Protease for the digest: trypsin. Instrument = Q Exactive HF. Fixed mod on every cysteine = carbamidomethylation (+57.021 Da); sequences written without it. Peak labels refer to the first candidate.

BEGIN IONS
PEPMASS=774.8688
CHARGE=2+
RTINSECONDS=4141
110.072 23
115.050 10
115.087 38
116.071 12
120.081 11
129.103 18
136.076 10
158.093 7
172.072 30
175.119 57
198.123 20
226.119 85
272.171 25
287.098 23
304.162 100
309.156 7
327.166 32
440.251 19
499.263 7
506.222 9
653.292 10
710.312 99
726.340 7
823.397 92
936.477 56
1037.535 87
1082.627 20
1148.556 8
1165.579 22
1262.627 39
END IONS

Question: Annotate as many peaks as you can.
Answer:
mz,ion
175.119,y1 +R
304.162,y2 +E
506.222,y4 +SD
653.292,y5 +F
710.312,y6 +G
823.397,y7 +L
936.477,y8 +L
1037.535,y9 +T
1165.579,y10 +Q
1262.627,y11 +P
115.050,b2 +GG
172.072,b3 +G
287.098,b4 +D
726.340,b8
158.093,y1-17
1148.556,y10-17
198.123,PQ-28 internal
226.119,PQ internal
309.156,PQT-18 internal
327.166,PQT internal
440.251,PQTL internal
120.081,Imm-F

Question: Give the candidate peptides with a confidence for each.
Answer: GGGDPQTLLGFSDER
Probability: 0.99

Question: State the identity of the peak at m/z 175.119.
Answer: At m/z 175.119: y1, corresponding to the last residue (R), charge 1+.

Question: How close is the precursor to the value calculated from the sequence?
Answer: The calculated m/z comes out at 774.8681, for an error of +0.9 ppm.